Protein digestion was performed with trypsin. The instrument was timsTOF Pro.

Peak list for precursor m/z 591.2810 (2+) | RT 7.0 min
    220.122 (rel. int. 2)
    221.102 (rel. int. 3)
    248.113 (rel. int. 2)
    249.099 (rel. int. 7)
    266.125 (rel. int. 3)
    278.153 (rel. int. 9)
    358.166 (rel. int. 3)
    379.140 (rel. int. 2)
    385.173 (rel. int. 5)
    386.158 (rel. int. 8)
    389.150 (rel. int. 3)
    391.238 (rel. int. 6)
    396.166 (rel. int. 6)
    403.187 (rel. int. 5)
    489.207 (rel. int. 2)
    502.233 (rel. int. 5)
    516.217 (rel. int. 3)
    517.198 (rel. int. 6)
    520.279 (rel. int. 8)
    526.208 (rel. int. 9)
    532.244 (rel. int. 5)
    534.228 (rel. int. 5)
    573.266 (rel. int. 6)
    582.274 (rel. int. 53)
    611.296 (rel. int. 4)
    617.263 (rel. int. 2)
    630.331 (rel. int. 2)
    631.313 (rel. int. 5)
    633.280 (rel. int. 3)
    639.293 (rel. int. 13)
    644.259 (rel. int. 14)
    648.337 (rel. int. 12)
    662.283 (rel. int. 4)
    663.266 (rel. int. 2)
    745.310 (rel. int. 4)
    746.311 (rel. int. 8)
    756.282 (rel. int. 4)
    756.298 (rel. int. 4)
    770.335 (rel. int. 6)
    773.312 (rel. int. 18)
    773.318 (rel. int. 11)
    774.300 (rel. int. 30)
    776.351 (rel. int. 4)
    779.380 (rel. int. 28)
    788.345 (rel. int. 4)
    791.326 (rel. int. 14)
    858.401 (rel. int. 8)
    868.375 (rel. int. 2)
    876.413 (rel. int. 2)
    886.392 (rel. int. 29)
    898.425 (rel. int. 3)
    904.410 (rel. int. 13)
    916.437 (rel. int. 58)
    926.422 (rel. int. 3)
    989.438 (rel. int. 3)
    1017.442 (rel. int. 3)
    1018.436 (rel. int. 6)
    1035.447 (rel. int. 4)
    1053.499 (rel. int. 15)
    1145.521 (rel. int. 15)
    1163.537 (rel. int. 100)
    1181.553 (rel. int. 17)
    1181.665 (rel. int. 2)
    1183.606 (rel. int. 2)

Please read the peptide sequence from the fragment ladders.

The precursor, m/z 591.2810 with charge state 2+, has neutral mass 1180.547 Da.

The y ladder begins at 19.018 (water plus a proton) and is read from the C-terminus:
y2 278.153: +259.135 = a mass that would fit K + M
y3 391.238: +113.085 = L/I
y4 520.279: +129.041 = E
y5 648.337: +128.058 = Q
y6 779.380: +131.043 = M
y7 916.437: +137.057 = H
y8 1053.499: +137.062 = H
Whole peptide (MH+) minus the last y ion: 128.06 = Q

The b series is read from the N-terminus and starts from a proton (1.007):
b2 266.125: +265.118 = a mass that would fit H + Q
b3 403.187: +137.062 = H
b4 534.228: +131.041 = M
b5 662.283: +128.055 = Q
b6 791.326: +129.043 = E
b7 904.410: +113.084 = L/I
b8 1035.447: +131.037 = M
(MH+ - H2O) less the final b ion: 128.10 = K

It matches QHHMQELMK, which is 1180.548 Da by calculation. These steps cannot tell L from I.

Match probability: 0.99
Fragment annotation: [(278.153, "y2 +MK"), (391.238, "y3 +L"), (520.279, "y4 +E"), (648.337, "y5 +Q"), (779.380, "y6 +M"), (916.437, "y7 +H"), (1053.499, "y8 +H"), (266.125, "b2 +QH"), (403.187, "b3 +H"), (534.228, "b4 +M"), (662.283, "b5 +Q"), (791.326, "b6 +E"), (396.166, "b6++"), (904.410, "b7 +L"), (1035.447, "b8 +M"), (630.331, "y5-H2O"), (631.313, "y5-NH3"), (898.425, "y7-H2O"), (248.113, "b2-H2O"), (249.099, "b2-NH3"), (385.173, "b3-H2O"), (386.158, "b3-NH3"), (516.217, "b4-H2O"), (517.198, "b4-NH3"), (773.312, "b6-H2O"), (774.300, "b6-NH3"), (886.392, "b7-H2O"), (1017.442, "b8-H2O"), (876.413, "a7"), (582.274, "precursor-H2O++"), (1181.553, "precursor"), (389.150, "internal-MQE"), (502.233, "internal-MQEL"), (526.208, "internal-HMQE")]